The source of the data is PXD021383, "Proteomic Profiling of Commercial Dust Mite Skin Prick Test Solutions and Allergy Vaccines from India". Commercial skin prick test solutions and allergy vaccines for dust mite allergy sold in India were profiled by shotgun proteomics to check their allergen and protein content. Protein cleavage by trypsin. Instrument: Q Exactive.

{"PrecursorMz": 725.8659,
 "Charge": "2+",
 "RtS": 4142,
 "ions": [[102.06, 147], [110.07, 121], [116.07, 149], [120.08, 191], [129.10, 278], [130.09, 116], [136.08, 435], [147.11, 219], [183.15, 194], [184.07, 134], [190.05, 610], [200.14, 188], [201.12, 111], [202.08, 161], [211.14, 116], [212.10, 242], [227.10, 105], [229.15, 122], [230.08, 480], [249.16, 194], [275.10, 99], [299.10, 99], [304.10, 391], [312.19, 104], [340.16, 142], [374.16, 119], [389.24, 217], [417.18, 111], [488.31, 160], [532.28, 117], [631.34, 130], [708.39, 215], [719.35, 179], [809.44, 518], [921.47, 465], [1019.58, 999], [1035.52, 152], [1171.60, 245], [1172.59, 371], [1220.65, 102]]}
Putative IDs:
1. NDGGSPITGYVLEK at M+1 (confidence 0.99)
Molecular formula: C63H100N16O23
Share of listed intensity explained: 48%
Precursor neutral mass: 1449.717 Da (M+1 peak)
Order not fixed by the main ion series: N1-D2, G3-S5, P6-I7, G9-Y10, L12-E13
Fragment matches: y(9) at 1019.58, y(7) at 809.44, b(2) at 230.08, imm(Y) at 136.08, y(1)-18 at 129.10, y(1) at 147.11, y(3) at 389.24, y(6) at 708.39, a(2) at 202.08, y(4) at 488.31, imm(E) at 102.06, internal PITGYV at 631.34, internal PITGY at 532.28, y(1)-17 at 130.09, internal PIT at 312.19, y(12) at 1220.65